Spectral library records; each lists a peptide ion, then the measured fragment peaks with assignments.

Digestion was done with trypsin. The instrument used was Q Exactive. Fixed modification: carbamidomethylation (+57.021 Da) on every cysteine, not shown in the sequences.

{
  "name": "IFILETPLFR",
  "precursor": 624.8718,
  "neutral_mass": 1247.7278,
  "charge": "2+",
  "mzs": [87.055, 87.100, 101.071, 102.055, 104.053, 110.072, 120.081, 129.102, 130.086, 133.061, 136.076, 141.102, 143.118, 147.113, 157.133, 159.092, 169.098, 171.113, 175.119, 183.149, 185.166, 187.145, 197.129, 199.181, 200.139, 201.124, 203.140, 211.144, 227.175, 228.135, 229.119, 233.165, 243.134, 261.160, 263.140, 269.069, 350.134, 357.178, 374.244, 377.181, 386.962, 387.026, 387.070, 387.100, 387.126, 397.158, 431.230, 457.210, 469.199, 474.234, 515.298, 532.326, 541.299, 589.349, 633.371, 694.368, 710.363, 744.411, 762.415, 875.499, 928.464, 936.507, 988.583, 1135.651],
  "intensities": [3, 4, 13, 6, 3, 3, 45, 11, 4, 7, 20, 3, 3, 7, 4, 2, 2, 3, 12, 7, 2, 2, 3, 4, 5, 8, 2, 4, 3, 3, 3, 54, 7, 50, 3, 2, 3, 10, 3, 3, 2, 4, 6, 8, 4, 4, 2, 10, 3, 24, 8, 18, 3, 9, 30, 19, 2, 3, 60, 100, 12, 5, 83, 11],
  "annotation": ["", "", "", "imm E", "", "", "imm F", "", "", "", "", "", "", "", "", "", "", "", "y(1)", "int(PL-CO)", "", "", "", "int(IL-CO)", "", "", "", "int(PL)", "int(IL)", "", "", "a(2)", "int(LE)", "b(2)", "", "", "", "", "b(3)", "", "", "", "", "", "", "", "", "", "", "", "y(4)-NH3", "y(4)", "", "", "y(5)", "", "", "y(6)-H2O", "y(6)", "y(7)", "", "", "y(8)", "y(9)"]
}
Reliability: confident